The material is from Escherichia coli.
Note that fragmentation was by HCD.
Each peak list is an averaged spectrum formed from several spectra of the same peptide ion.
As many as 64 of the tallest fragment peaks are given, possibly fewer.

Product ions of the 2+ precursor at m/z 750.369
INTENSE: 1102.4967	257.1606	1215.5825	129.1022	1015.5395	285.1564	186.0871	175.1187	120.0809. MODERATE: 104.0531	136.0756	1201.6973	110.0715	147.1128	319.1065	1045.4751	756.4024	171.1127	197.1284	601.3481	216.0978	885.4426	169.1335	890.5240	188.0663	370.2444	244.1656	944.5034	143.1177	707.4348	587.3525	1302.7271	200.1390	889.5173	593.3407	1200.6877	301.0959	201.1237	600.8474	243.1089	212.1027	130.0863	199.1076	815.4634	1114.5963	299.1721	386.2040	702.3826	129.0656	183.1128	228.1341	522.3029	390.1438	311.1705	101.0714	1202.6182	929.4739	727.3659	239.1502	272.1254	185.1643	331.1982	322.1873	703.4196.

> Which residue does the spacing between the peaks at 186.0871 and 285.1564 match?
The residue mass of valine (V) is 99.0684, which matches the gap of 99.0693.

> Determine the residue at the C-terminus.
R, that is, arginine.

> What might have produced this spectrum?
GAGVIGC[+57.0215]EYASIFR
Confidence in the match: 99%

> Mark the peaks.
y1 175.12, y2 322.19, y4 522.30, y5 593.34, y6 756.40, y7 885.44, y8 1045.48, y9 1102.50, y10 1215.58, b2 129.07, b3 186.09, b4 285.16, a2 101.07, a4 257.16, int(AGV) 228.13, imm F 120.08, imm Y 136.08

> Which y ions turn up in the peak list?
y1, y2, y4, y5, y6, y7, y8, y9 and y10.